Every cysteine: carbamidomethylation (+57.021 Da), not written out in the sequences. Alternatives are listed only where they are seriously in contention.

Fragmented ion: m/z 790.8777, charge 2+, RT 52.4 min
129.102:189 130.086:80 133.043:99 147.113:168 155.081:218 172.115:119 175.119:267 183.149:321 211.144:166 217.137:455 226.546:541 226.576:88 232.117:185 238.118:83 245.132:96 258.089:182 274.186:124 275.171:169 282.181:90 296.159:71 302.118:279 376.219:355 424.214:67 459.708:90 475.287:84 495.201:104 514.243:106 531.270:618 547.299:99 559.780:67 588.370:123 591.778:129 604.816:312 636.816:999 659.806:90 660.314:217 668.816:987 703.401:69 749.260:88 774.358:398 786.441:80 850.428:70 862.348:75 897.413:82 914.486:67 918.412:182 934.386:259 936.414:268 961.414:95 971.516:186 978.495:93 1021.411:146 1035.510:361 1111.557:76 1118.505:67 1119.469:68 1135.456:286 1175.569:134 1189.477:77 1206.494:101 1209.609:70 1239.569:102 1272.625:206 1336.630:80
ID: MIPGM(+15.99)GGAM(+15.99)DLVTGAK (secure, 99%)
Modifications: oxidation on M5 and oxidation on M9; Elemental formula: C65H113N17O22S3; Theoretical neutral mass: 1579.7408 Da; Cleavages seen: 12 of 15; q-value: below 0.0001; Source protein: 3-oxoacid CoA-transferase, B subunit (Ferpe_0537, H9UAY2); Protein positions: 123-138
Fragment annotation:
129.102 189 y1-H2O
130.086 80 y1-NH3
133.043 99 ?
147.113 168 y1
155.081 218 ?
172.115 119 ?
175.119 267 ?
183.149 321 ?
211.144 166 ?
217.137 455 a2
226.546 541 ?
226.576 88 ?
232.117 185 ?
238.118 83 ?
245.132 96 b2
258.089 182 ?
274.186 124 ?
275.171 169 y3
282.181 90 ?
296.159 71 ?
302.118 279 internal PGM(+15.99)
376.219 355 y4
424.214 67 ?
459.708 90 ?
475.287 84 y5
495.201 104 ?
514.243 106 ?
531.270 618 ?
547.299 99 ?
559.780 67 y12-CH4SO^2
588.370 123 y6
591.778 129 y12^2
604.816 312 ?
636.816 999 y14-CH4SO^2
659.806 90 y14-H2O^2
660.314 217 ?
668.816 987 y14^2
703.401 69 y7
749.260 88 ?
774.358 398 ?
786.441 80 y8-CH4SO
850.428 70 y8
862.348 75 ?
897.413 82 ?
914.486 67 ?
918.412 182 ?
934.386 259 ?
936.414 268 ?
961.414 95 ?
971.516 186 y11-CH4SO
978.495 93 y10
1021.411 146 ?
1035.510 361 y11
1111.557 76 ?
1118.505 67 ?
1119.469 68 ?
1135.456 286 ?
1175.569 134 y13-CH4SO
1189.477 77 ?
1206.494 101 ?
1209.609 70 ?
1239.569 102 y13
1272.625 206 y14-CH4SO
1336.630 80 y14

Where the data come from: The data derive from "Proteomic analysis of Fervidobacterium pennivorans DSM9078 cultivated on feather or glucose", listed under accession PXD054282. Biological source: Fervidobacterium pennivorans DSM 9078. Sample details: strain: DSM 9078; genome: CP003260. The proteins had been digested by trypsin. The measurements were made on Orbitrap Exploris 480.